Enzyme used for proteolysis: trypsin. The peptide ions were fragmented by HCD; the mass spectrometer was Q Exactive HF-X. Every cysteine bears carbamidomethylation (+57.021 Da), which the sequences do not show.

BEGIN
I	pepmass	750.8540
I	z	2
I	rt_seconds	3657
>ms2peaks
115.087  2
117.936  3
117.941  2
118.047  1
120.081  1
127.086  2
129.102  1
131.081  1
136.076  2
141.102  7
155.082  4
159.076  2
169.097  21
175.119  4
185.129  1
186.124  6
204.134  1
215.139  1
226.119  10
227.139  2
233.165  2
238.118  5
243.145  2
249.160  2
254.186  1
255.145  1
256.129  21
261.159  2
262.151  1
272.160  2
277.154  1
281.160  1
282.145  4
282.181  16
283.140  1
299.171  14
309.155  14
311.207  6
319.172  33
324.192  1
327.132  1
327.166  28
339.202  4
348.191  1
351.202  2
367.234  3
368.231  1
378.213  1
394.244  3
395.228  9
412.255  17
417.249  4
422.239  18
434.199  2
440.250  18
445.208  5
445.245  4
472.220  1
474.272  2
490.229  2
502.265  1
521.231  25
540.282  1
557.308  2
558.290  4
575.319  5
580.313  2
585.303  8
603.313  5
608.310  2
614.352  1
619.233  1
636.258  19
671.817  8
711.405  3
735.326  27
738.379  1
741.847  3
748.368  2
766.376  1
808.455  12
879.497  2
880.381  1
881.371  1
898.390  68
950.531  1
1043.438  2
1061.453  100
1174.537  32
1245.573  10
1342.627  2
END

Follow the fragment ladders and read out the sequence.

The precursor, m/z 750.8540 with charge state 2+, has neutral mass 1499.693 Da.

From the C-terminus, the y series, with water plus one proton (19.018) as its origin:
y1 175.119: +156.101 = R
y2 262.151: +87.032 = S
y3 319.172: +57.021 = G
y4 434.199: +115.027 = D
y5 521.231: +87.032 = S
y6 636.258: +115.027 = D
y7 735.326: +99.068 = V
y8 898.390: +163.064 = Y
y9 1061.453: +163.063 = Y
y10 1174.537: +113.084 = L/I
y11 1245.573: +71.036 = A
y12 1342.627: +97.054 = P
From: last y ion; to: whole peptide (MH+); difference: 158.07 = a gap that could be A + S, or G + T

The b-ion series, read from the N-terminus, with a start of 1.007 (one proton):
b2 159.076: +158.069 = a gap that could be A + S, or G + T
b3 256.129: +97.053 = P
b4 327.166: +71.037 = A
b5 440.250: +113.084 = L/I
b6 603.313: +163.063 = Y
b7 766.376: +163.063 = Y

These steps get as far as <gap 158.069>PALYYVDSDGSR, leaving the gaps open. Read L as L or I.

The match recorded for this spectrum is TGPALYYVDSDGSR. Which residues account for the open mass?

- TG: calculated 158.069, observed 158.069
Calculated mass 1499.689 Da; observed 1499.693 Da.

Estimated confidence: high, 99%
Peaks accounted for: 127.09 internal GP-CO, 131.08 a2, 136.08 imm. Y, 141.10 internal PA-CO, 155.08 internal GP, 159.08 b2, 169.10 internal PA, 175.12 y1, 185.13 internal AL, 226.12 internal GPA, 238.12 b3-H2O, 249.16 internal LY-CO, 256.13 b3, 262.15 y2, 277.15 internal LY, 282.18 internal PAL, 299.17 a4, 309.16 b4-H2O, 319.17 y3, 327.13 internal YY, 327.17 b4, 339.20 internal GPAL, 348.19 internal ALY, 412.26 a5, 422.24 b5-H2O, 434.20 y4, 440.25 b5, 445.25 internal PALY, 521.23 y5, 575.32 a6, 585.30 b6-H2O, 603.31 b6, 608.31 internal PALYY, 619.23 y6-NH3, 636.26 y6, 671.82 y12++, 735.33 y7, 738.38 a7, 741.85 precursor-H2O++, 748.37 b7-H2O, 766.38 b7, 880.38 y8-H2O, 881.37 y8-NH3, 898.39 y8, 1043.44 y9-H2O, 1061.45 y9, 1174.54 y10, 1245.57 y11, 1342.63 y12